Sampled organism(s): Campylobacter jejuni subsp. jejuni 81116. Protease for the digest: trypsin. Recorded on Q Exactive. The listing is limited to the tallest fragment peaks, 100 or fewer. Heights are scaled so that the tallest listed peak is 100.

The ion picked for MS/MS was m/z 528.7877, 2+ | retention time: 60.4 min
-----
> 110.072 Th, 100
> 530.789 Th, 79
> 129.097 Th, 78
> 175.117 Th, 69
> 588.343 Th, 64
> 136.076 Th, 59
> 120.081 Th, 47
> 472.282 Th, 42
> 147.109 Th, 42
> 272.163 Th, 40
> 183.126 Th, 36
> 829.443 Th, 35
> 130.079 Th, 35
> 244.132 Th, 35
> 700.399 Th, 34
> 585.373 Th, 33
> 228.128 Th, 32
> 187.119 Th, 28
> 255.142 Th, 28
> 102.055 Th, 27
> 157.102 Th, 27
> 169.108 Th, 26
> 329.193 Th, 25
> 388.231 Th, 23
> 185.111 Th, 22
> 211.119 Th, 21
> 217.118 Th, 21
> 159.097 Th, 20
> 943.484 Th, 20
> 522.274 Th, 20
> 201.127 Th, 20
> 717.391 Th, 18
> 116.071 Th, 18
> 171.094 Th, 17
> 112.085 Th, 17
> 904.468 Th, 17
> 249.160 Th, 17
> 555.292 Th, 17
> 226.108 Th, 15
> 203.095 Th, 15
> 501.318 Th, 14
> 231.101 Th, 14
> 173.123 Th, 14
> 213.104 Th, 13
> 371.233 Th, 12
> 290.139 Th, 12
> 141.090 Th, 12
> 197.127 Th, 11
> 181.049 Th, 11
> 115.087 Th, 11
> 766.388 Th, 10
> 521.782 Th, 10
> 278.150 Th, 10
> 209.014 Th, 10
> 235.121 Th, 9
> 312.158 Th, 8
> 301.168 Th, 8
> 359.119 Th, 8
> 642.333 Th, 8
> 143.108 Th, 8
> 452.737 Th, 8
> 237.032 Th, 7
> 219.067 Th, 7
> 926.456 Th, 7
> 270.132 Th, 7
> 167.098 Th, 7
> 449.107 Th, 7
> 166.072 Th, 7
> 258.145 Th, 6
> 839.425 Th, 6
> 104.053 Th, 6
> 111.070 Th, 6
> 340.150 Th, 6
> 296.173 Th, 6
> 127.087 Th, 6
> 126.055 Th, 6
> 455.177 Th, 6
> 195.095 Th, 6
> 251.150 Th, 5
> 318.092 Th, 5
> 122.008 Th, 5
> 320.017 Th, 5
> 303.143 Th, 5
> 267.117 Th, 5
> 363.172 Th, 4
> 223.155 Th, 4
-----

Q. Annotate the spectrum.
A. 175.117 is y1+ +R | 472.282 is y4+ +TVP | 585.373 is y5+ +I | 700.399 is y6+ +D | 829.443 is y7+ +E | 943.484 is y8+ +N | 255.142 is y2-NH3+ | 926.456 is y8-NH3+ | 340.150 is b3-NH3+ | 455.177 is b4-NH3+ | 102.055 is imm. E | 112.085 is imm. R-NH3

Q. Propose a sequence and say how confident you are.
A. LNEDITVPR - 0.99

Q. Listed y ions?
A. y1, y4, y5, y6, y7 and y8.